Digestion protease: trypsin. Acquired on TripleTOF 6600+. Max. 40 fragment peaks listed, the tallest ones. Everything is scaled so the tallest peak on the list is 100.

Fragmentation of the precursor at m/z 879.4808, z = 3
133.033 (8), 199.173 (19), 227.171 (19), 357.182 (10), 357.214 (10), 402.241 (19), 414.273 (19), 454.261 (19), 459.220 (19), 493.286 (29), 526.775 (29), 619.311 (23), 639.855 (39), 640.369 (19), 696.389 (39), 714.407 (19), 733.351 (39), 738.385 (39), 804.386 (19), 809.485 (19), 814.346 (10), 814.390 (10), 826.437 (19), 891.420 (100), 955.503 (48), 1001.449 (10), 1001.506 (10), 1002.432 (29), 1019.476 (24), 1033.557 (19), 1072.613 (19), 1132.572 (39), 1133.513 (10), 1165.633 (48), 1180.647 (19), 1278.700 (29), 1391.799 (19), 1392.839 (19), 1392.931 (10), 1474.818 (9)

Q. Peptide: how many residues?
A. A total of 23 residues.

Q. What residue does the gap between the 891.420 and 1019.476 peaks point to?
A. The distance between the peaks is 128.056, which fits the residue mass of glutamine (Q), 128.059.

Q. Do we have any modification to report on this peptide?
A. No, none.

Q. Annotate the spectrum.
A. 402.241 is y3, 733.351 is y6, 804.386 is y7, 891.420 is y8, 1019.476 is y9, 1132.572 is y10, 357.182 is b6^2+, 826.437 is b7, 526.775 is b9^2+, 1165.633 is b10, 1278.700 is b11, 639.855 is b11^2+, 1391.799 is b12, 696.389 is b12^2+, 809.485 is b14^2+, 1001.449 is y9-H2O, 1002.432 is y9-NH3

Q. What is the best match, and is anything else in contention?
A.
1. EVNRDVLEPILILLQSADSEVQR: near certain

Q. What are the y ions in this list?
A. y3, y6, y7, y8, y9 and y10.

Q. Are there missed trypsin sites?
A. 1, on the C-terminal side of R4.

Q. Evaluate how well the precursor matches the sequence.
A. The expected m/z is 879.4800, making the error +0.9 ppm.